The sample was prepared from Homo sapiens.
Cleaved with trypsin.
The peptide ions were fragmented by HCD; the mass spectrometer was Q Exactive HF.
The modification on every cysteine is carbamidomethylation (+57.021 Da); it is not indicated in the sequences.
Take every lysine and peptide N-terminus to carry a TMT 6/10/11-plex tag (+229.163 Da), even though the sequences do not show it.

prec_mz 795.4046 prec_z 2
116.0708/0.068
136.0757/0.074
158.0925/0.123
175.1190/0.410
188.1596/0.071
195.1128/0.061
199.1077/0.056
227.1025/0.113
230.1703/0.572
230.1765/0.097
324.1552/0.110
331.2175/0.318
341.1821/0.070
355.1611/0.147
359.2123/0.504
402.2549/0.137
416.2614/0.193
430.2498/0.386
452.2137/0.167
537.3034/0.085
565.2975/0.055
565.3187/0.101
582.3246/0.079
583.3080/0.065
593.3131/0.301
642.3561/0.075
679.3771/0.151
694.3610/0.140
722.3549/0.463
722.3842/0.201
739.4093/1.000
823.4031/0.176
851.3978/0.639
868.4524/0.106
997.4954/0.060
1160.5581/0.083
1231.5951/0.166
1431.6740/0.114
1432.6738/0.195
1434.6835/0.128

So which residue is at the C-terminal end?
R, that is, arginine.

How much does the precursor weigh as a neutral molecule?
It is 1588.795 Da, since (m/z − 1.00728) × 2 gives that value.

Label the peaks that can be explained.
175.1190 y1+ | 416.2614 y3+ | 642.3561 y5+ | 739.4093 y6+ | 868.4524 y7+ | 997.4954 y8+ | 1160.5581 y9+ | 1231.5951 y10+ | 359.2123 b1+ | 430.2498 b2+ | 593.3131 b3+ | 722.3549 b4+ | 851.3978 b5+ | 158.0925 y1-NH3+ | 722.3842 y6-NH3+ | 331.2175 a1+ | 402.2549 a2+ | 565.3187 a3+ | 694.3610 a4+ | 823.4031 a5+ | 195.1128 internal PP | 199.1077 internal EP-CO | 227.1025 internal EP | 324.1552 internal EPP | 355.1611 internal PEQ | 452.2137 internal PPEQ | 565.2975 internal PPEQL | 136.0757 Y immonium | 230.1703 intact tag

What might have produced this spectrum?
EAYEEPPEQLR
Est. probability: 0.99

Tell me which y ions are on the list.
y1, y3, y5, y6, y7, y8, y9 and y10.

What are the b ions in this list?
b1, b2, b3, b4 and b5.

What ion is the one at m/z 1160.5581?
m/z 1160.5581 is assigned as y9+, that is, the last 9 residues (YEEPPEQLR), charge 1+.